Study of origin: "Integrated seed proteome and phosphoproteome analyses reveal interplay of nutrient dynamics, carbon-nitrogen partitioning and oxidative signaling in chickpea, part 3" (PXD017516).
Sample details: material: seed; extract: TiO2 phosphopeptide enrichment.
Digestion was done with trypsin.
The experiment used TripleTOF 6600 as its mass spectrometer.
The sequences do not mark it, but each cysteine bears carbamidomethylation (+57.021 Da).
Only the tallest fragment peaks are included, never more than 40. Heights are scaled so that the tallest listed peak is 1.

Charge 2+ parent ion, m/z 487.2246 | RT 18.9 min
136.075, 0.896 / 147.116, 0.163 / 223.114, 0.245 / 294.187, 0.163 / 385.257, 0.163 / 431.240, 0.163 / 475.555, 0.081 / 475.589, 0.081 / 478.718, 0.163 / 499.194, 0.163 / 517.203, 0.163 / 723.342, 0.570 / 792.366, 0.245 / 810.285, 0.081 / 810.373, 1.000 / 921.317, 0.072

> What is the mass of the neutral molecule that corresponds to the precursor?
Computed: 972.435 Da. Method: (m/z − 1.00728) × 2.

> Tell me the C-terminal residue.
K = lysine.

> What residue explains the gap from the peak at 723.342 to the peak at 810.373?
It works out to 87.031, which fits serine (S) (residue mass 87.032).

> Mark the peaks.
431.24: y3; 723.34: y5; 810.37: y6; 792.37: y6-18; 478.72: prec-17^2; 517.20: int(SYEH); 136.08: imm Y

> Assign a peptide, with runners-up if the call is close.
YSYEHFK, probability 98%

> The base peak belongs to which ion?
m/z 810.373, ion y6, the last 6 residues (SYEHFK), charge 1+.

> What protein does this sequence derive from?
Probable aspartyl aminopeptidase (LOC101500969, A0A1S2Y7P2), residues 459 to 465.